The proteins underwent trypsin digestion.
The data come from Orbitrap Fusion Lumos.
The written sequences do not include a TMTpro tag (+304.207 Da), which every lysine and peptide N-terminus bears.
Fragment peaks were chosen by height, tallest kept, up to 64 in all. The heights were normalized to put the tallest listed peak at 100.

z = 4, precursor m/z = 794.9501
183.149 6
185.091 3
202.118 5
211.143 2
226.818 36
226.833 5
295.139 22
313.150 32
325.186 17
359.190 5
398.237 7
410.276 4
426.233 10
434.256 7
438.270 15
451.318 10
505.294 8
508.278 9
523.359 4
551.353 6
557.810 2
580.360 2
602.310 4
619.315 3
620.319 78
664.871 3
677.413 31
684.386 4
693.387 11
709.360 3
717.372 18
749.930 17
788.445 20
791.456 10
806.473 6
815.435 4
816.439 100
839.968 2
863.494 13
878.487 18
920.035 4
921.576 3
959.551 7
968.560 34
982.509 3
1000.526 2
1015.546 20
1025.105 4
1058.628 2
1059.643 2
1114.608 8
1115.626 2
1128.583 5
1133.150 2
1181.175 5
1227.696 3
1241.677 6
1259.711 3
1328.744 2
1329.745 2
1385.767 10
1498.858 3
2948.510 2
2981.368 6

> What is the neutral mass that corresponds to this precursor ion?
3175.771 Da, from (m/z − 1.00728) × 4.

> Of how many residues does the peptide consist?
A total of 24 residues.

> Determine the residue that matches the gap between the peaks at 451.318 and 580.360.
Observed 129.042, residue mass 129.043, matched to glutamate (E).

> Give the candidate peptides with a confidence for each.
EADPVPSQLPLNLIGTLVHSNPEK (0.99)

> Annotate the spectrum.
int(LP-CO) (183.149), int(PS) (185.091), int(LP) (211.143), int(PSQ-H2O) (295.139), int(PSQ) (313.150), int(PLN) (325.186), int(NLIG) (398.237), int(PSQL) (426.233), b1 (434.256), int(LPLN) (438.270), y1 (451.318), b2 (505.294), y6(2+) (508.278), int(PLNLI) (551.353), y7(2+) (557.810), y2 (580.360), b3-H2O (602.310), b3 (620.319), y9(2+) (664.871), y3 (677.413), y10-H2O(2+) (684.386), y10(2+) (693.387), b4 (717.372), y11(2+) (749.930), a5 (788.445), y4 (791.456), y12(2+) (806.473), b5 (816.439), y13(2+) (863.494), y5 (878.487), y14(2+) (920.035), y15-H2O(2+) (959.551), y15(2+) (968.560), b7-H2O (982.509), b7 (1000.526), y6 (1015.546), y16(2+) (1025.105), y7 (1114.608), b8 (1128.583), y19(2+) (1181.175), y8 (1227.696), b9 (1241.677), y9 (1328.744), y9 M+1 (1329.745), y10 (1385.767), y11 (1498.858)

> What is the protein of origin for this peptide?
General secretion pathway protein C (gspC, Q6MMM7), residues 96 to 119.

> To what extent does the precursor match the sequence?
The error is -0.8 ppm, given a calculated m/z of 794.9507.

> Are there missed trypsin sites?
No missed cleavages.

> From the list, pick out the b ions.
b1, b2, b3, b4, b5, b7, b8 and b9.